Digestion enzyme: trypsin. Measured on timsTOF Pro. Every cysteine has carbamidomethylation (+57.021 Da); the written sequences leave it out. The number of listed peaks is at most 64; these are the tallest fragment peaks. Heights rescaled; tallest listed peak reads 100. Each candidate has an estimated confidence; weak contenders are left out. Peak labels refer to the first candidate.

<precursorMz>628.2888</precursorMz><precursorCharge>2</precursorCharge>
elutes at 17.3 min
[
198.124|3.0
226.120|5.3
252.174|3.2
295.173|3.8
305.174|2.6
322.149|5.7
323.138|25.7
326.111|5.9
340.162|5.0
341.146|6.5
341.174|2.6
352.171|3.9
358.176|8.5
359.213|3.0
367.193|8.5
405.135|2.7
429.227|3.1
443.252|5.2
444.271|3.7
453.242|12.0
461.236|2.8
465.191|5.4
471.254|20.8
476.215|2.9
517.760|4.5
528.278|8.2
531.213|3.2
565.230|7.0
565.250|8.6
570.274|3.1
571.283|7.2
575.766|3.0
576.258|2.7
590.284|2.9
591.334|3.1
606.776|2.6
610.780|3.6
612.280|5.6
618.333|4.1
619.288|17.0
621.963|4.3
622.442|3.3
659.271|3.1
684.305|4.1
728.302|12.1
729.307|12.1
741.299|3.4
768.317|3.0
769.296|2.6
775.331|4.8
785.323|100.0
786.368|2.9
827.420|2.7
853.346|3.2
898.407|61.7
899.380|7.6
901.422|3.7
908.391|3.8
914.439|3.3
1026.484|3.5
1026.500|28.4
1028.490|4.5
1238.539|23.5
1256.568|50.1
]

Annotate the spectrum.
728.302 is y5 | 785.323 is y6 +G | 898.407 is y7 +L | 1026.500 is y8 +K | 358.176 is b3 +DNK | 471.254 is b4 +L | 528.278 is b5 +G | 340.162 is b3-H2O | 341.146 is b3-NH3 | 453.242 is b4-H2O | 619.288 is precursor-H2O 2+

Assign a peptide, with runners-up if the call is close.
DNKLGYTCER (0.99)

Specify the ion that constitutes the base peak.
At m/z 785.323: y6, corresponding to the last 6 residues (GYTCER), charge 1+.

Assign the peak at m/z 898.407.
The peak at m/z 898.407 comes from y7, that is, the last 7 residues (LGYTCER), charge 1+.